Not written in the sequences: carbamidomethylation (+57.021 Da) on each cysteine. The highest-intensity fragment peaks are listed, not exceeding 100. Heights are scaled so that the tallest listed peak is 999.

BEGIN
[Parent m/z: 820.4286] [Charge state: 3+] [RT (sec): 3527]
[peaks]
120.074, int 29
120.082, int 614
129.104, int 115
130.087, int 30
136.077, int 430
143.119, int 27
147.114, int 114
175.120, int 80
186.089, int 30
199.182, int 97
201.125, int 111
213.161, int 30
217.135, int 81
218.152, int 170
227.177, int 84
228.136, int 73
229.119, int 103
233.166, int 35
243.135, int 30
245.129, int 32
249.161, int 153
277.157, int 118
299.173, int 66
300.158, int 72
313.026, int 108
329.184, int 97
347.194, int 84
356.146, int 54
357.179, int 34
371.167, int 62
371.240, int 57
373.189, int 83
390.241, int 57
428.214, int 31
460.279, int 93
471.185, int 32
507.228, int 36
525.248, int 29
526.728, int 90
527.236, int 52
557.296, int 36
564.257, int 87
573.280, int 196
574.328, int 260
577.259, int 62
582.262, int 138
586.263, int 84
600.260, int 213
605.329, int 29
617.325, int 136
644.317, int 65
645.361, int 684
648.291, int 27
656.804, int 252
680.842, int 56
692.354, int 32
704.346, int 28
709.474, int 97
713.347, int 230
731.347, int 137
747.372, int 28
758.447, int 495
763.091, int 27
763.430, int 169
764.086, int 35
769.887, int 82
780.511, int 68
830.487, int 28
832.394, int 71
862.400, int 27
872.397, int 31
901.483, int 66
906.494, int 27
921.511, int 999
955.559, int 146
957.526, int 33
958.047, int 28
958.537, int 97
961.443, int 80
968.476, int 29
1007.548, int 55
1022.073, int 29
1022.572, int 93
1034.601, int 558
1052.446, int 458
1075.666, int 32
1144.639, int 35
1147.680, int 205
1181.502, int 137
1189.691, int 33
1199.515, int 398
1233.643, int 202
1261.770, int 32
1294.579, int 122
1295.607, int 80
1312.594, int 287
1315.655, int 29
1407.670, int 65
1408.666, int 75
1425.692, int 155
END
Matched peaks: imm F (120.08) | y1-H2O (129.10) | y1-NH3 (130.09) | imm Y (136.08) | y1 (147.11) | internal AN (186.09) | internal LL-CO (199.18) | y2-NH3 (201.13) | y2 (218.15) | internal LL (227.18) | internal NL (228.14) | internal LE (243.14) | internal IY-CO (249.16) | internal IY (277.16) | internal LAN (299.17) | y3-H2O (329.18) | y3 (347.19) | internal NLE (357.18) | b6 (371.17) | internal LIY (390.24) | internal ANLE (428.21) | y4 (460.28) | internal PGGSGD (471.19) | b8 (525.25) | y5-NH3 (557.30) | b9-H2O (564.26) | y5 (574.33) | b9 (582.26) | y6 (645.36) | y7 (758.45) | y8 (921.51) | y9 (1034.60) | b15 (1052.45) | y10 (1147.68) | b16-H2O (1181.50) | b16 (1199.52) | b17-H2O (1294.58) | b17 (1312.59) | b18-H2O (1407.67) | b18-H2O isotope (1408.67) | b18 (1425.69)
Call: AAGGGGPGGPGGSGDFLLIYLANLEAK
Confidence: 99%
PTMs: none
Calculated mass: 2458.2492 Da
Explained intensity: 65%
Protein: E3 ubiquitin-protein ligase CBL-C (CBLC, Q9ULV8)
Protein positions: 64-90
Taxon: Homo sapiens
Observed mass: 2458.264 Da
Order taken from the database: A1-G6, P7-G8, P10-D15

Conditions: The biological source of the sample is Homo sapiens. Peptides were produced with trypsin as the protease. MS/MS fragmentation: HCD.